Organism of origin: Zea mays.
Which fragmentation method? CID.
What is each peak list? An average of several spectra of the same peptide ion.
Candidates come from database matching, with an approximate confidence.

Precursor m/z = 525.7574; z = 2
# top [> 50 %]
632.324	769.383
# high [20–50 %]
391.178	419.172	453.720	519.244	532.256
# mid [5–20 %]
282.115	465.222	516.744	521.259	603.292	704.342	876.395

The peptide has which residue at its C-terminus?
Arginine (R)

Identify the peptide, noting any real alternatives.
SGHHLATGDR (confidence 99%)

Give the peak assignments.
b3 (282.12); a4 (391.18); b4 (419.17); y8^2+ (453.72); precursor-H2O^2+ (516.74); y5 (519.24); b5 (532.26); b6 (603.29); y6 (632.32); b7 (704.34); y7 (769.38); b9 (876.40)

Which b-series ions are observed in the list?
b3, b4, b5, b6, b7 and b9.

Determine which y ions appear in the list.
y5, y6, y7 and y8.